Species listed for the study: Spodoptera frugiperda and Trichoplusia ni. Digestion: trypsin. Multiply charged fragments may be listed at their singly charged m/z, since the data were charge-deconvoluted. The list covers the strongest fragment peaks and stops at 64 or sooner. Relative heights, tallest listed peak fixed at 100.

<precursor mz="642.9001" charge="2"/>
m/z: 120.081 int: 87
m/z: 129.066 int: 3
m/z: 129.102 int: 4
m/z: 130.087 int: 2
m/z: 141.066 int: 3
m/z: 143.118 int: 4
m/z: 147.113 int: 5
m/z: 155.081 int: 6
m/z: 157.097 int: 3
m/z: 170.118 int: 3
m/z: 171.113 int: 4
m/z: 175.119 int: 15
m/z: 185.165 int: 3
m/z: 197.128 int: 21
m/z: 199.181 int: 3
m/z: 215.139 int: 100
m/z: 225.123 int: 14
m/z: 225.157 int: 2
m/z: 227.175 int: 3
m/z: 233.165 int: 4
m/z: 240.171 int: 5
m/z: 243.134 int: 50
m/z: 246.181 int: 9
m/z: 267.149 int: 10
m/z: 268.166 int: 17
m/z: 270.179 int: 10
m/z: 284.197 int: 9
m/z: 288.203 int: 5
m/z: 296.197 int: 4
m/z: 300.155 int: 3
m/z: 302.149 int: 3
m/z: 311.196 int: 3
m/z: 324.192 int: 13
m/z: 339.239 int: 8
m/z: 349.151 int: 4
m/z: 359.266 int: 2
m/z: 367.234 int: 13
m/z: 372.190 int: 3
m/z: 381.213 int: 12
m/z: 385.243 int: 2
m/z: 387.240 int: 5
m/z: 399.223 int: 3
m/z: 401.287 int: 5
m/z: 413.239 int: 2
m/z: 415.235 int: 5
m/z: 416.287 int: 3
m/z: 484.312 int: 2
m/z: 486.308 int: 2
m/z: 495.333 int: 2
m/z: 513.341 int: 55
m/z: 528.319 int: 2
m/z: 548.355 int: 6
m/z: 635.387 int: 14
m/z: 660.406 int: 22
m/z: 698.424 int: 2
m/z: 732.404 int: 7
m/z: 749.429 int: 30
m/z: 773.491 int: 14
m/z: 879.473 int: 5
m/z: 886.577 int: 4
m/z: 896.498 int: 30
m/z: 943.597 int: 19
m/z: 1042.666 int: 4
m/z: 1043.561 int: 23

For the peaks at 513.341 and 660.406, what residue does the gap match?
The match is phenylalanine (F): gap 147.065, residue mass 147.068.

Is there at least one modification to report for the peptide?
None to report.

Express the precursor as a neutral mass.
1283.786 Da, where the mass equals 2 times (m/z − 1.00728).

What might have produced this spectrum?
ELVGLLFPGIVK
Estimated probability: 0.99
Runners-up: none

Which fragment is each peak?
a2 215.139
imm(F) 120.081
y5 513.341
b2 243.134
y6 660.406
y9 943.597
int. PGI 268.166
y7 773.491
b2-H2O 225.123
int. PGIV 367.234
b3-H2O 324.192
b4-H2O 381.213
int. LVG 270.179
y2 246.181
int. GLL 284.197
int. PG 155.081
int. LFPG 415.235
y1 147.113
int. GL-CO 143.118
int. GL 171.113
y1-H2O 129.102
y8 886.577
y10 1042.666
b4 399.223
int. FPG 302.149
y4 416.287
int. LL-CO 199.181
int. VG 157.097
int. LL 227.175
y1-NH3 130.087
y3 359.266